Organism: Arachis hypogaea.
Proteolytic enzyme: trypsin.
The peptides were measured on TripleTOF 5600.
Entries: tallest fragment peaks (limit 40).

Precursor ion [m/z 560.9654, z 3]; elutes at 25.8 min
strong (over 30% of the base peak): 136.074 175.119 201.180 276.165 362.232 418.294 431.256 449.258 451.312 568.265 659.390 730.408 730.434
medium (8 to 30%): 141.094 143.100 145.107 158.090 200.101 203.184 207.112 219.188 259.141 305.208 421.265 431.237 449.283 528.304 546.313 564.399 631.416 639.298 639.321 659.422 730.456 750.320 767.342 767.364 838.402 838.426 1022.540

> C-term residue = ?
The residue is arginine (R).

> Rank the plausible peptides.
[+304.2054]-GSPLALAQAYETR
Certainty: very strong
Alternatives: nothing close

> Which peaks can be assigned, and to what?
136.074 (Y immonium); 158.090 (y1-NH3); 175.119 (y1); 200.101 (internal AQ); 259.141 (y2-NH3); 276.165 (y2); 305.208 (whole tag); 362.232 (b1); 421.265 (a2); 431.256 (b2-H2O); 449.258 (b2); 528.304 (b3-H2O); 546.313 (b3); 568.265 (y4); 639.321 (y5); 659.390 (b4); 730.434 (b5); 767.364 (y6); 838.402 (y7); 1022.540 (y9)

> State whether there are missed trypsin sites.
It has none.